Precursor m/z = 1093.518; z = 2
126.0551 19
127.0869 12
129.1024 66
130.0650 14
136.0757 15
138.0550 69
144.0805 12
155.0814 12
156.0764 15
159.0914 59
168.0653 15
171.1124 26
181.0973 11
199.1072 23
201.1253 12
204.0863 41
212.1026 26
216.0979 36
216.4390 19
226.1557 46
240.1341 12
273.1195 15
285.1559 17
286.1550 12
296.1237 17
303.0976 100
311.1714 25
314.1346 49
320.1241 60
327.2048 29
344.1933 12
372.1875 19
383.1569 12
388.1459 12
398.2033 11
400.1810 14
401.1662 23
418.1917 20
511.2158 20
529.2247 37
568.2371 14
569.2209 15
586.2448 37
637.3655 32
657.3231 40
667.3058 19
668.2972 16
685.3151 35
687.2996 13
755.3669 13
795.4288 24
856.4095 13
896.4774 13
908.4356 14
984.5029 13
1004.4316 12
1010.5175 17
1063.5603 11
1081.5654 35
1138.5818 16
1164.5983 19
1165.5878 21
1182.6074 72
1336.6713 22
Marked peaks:
159.09 immonium W
171.11 a2
181.10 b2-H2O
199.11 b2
273.12 internal SQG
285.16 internal QGV
296.12 internal PTD-H2O
311.17 internal PNV
314.13 internal PTD
320.12 y2
327.20 b3
372.19 internal NVSA
388.15 internal DSQG
398.20 internal PNVS
401.17 internal PTDS
529.22 internal PTDSQ
586.24 internal PTDSQG
637.37 b6
795.43 b8
896.48 b9
1004.43 y9
1010.52 b10
1063.56 b11-H2O
1081.57 b11
1164.60 b12-H2O
1165.59 b12-NH3
1182.61 b12
Likeliest peptide: TPKPNVSATNATPTDSQGVWD (0.90)
Modified residues: none
Elemental formula: C93H144N26O35
Calculated mass: 2185.0287 Da
Matched intensity: 45%
Cleavages seen: 9 of 20
Precursor neutral mass: 2185.021 Da
Cleavage: one end was not made by the enzyme
Order not shown by the fragments: T1-P2, P4-V6, S7-A8, P13-V19, W20-D21

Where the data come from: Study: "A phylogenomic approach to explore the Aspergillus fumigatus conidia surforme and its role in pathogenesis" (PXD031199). Trypsin shaving of 1e9 conidia for 5 min at 37 C, filtered, acidified, dried; nanoLC (C18, 90 min gradient) on Q Exactive HF, Top15 DDA, positive mode. Cleavage enzyme: trypsin. The mass spectrometer used for acquisition was Q Exactive HF.